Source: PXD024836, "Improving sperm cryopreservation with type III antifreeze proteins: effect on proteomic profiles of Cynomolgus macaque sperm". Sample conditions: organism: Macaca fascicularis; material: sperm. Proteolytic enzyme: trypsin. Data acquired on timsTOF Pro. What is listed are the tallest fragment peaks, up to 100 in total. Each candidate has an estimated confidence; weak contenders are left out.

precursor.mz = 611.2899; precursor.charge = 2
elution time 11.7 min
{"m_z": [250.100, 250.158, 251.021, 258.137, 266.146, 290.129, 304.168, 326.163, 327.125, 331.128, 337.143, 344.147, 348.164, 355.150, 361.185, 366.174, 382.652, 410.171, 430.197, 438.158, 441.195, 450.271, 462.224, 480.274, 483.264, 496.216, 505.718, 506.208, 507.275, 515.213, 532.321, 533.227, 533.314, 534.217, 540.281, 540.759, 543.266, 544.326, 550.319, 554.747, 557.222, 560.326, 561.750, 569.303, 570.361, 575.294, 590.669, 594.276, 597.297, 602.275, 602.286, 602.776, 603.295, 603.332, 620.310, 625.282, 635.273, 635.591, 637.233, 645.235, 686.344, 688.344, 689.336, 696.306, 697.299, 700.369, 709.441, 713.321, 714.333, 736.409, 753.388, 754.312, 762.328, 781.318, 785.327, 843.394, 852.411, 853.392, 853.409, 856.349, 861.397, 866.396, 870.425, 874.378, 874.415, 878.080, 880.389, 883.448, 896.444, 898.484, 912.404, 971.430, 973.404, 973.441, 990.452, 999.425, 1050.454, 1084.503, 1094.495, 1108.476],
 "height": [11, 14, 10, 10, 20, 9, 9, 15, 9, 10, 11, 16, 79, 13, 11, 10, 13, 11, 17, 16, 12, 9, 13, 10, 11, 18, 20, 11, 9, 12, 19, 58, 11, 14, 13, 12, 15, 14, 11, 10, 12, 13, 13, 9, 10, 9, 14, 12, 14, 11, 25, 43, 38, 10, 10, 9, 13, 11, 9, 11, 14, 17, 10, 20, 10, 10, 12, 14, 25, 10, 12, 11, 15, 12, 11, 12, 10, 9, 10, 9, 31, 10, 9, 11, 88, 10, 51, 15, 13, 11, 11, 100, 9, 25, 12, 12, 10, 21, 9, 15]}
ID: HID(-18.01)LVEGDEGR
Match confidence: 85%
Modified residues: dehydration on D3
Theoretical neutral mass: 1220.5786 Da
Explained intensity: 34%
Bonds covered: 7 of 10
Order not fixed by the main ion series: L4-V5, G7-D8, G10-R11
Ions assigned:
m/z 971.430: y9
m/z 874.415: y8
m/z 348.164: b3
m/z 533.227: y5
m/z 602.776: precursor-NH3++
m/z 861.397: b8
m/z 602.286: precursor-H2O++
m/z 1084.503: y10
m/z 532.321: a5
m/z 344.147: y3-NH3
m/z 560.326: b5
m/z 990.452: b9
m/z 515.213: y5-H2O
m/z 843.394: b8-H2O
m/z 361.185: y3
m/z 645.235: y6-NH3